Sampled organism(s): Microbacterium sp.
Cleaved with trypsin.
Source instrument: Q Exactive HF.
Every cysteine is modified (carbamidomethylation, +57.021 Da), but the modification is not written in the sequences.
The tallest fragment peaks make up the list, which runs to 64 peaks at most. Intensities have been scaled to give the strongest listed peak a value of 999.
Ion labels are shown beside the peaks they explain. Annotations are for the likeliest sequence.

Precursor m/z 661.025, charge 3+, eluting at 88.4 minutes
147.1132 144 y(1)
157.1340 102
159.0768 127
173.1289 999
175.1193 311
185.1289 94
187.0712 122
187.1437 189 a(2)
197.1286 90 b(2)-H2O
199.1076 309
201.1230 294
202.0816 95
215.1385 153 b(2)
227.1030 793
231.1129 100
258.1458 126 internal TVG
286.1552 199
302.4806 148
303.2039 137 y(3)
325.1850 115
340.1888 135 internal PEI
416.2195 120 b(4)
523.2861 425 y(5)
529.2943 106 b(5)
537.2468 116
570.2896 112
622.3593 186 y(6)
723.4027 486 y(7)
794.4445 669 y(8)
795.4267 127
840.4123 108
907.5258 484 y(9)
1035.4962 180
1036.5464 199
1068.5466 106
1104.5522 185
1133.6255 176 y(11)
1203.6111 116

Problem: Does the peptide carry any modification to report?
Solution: The answer is no.

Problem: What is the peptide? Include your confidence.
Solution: ITSNIFTAPEIATVGYGVK
Match probability: 0.99
Lower-ranked matches: nothing close

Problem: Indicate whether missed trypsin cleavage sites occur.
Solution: No.

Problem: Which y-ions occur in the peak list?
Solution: y1, y3, y5, y6, y7, y8, y9 and y11.